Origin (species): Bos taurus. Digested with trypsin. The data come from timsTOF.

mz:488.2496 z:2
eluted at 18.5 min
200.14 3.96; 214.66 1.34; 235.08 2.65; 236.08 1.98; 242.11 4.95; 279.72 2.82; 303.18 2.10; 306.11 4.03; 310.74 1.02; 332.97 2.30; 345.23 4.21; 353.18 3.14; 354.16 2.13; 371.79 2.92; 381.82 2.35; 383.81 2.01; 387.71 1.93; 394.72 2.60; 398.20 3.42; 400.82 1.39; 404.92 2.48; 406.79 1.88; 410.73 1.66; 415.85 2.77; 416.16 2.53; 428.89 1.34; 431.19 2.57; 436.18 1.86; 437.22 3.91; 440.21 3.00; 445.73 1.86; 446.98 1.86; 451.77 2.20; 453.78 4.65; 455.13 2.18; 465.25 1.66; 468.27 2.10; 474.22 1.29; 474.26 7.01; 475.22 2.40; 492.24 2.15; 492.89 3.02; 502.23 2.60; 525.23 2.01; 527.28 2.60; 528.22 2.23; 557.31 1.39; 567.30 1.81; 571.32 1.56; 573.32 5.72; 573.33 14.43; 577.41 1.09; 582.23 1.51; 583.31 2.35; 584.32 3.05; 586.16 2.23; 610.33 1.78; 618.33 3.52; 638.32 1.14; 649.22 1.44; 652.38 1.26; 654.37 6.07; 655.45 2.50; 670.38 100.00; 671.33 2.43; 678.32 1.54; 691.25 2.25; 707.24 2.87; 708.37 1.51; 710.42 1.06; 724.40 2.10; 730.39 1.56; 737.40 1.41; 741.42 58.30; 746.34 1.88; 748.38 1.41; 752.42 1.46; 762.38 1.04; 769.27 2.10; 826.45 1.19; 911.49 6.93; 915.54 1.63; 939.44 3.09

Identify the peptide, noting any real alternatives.
* SM(+15.99)APVEGLR (0.99)

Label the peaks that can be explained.
b2 at 235.08, b3-CH4SO at 242.11, b3 at 306.11, y3 at 345.23, b5 at 502.23, y5 at 573.33, y6-H2O at 652.38, y6 at 670.38, y7-NH3 at 724.40, y7 at 741.42

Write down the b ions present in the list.
b2, b3 and b5.

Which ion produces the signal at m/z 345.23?
m/z: 345.23 | Ion: y3 | Description: the last 3 residues (GLR), charge 1+

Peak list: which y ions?
y3, y5, y6 and y7.

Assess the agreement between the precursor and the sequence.
That is an error of -0.9 ppm, since the calculated m/z is 488.2500.